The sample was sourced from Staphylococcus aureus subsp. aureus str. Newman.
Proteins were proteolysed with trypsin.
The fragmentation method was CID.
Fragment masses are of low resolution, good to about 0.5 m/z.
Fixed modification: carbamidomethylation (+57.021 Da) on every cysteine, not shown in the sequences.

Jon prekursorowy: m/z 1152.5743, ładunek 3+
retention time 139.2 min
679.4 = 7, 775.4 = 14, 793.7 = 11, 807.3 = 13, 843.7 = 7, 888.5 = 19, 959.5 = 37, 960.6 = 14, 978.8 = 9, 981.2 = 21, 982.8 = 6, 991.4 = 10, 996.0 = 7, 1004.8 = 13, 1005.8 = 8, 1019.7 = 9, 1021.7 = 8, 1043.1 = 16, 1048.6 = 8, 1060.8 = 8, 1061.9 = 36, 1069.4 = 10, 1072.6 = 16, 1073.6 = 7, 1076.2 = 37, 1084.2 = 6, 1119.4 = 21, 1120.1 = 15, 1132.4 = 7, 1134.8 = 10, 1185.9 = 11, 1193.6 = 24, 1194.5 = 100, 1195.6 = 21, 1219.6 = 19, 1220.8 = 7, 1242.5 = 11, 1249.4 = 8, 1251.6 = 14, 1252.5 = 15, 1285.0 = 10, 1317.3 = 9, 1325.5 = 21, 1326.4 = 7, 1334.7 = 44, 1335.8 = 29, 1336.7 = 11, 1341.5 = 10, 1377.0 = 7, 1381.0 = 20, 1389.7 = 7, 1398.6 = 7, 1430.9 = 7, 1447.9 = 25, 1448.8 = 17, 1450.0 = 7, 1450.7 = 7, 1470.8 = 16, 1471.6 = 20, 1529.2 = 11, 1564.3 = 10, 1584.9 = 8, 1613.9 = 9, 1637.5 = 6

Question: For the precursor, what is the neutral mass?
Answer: It is 3454.701 Da, since (m/z − 1.00728) × 3 gives that value.

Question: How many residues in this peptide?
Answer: Its length is 29 residues.

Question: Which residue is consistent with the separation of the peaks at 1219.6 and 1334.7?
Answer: The gap is 115.1, which matches aspartate (D), residue mass 115.0.

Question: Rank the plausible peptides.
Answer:
- VMVADYQFDPLK(+8)NQITHIDFLAINMSEER(+10) (prob. 0.99)

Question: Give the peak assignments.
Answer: 679.4 [b6] | 775.4 [y6] | 807.3 [b7] | 843.7 [y14++] | 888.5 [y7] | 959.5 [y8] | 960.6 [y8 13C] | 981.2 [y24+++] | 996.0 [b17-H2O++] | 1043.1 [y26+++] | 1061.9 [b18++] | 1069.4 [b9] | 1072.6 [y9] | 1073.6 [y9 13C] | 1076.2 [y27+++] | 1119.4 [b19++] | 1194.5 [y20++] | 1219.6 [y10] | 1220.8 [y10 13C] | 1249.4 [b21++] | 1251.6 [y21++ or a11] | 1285.0 [b22++] | 1325.5 [y22++] | 1334.7 [y11] | 1335.8 [y11 13C] | 1341.5 [b23++] | 1398.6 [b24++] | 1470.8 [y24++] | 1584.9 [y13]

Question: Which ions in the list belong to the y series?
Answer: y6, y7, y8, y9, y10, y11, y13, y14, y20, y22, y24, y26 and y27.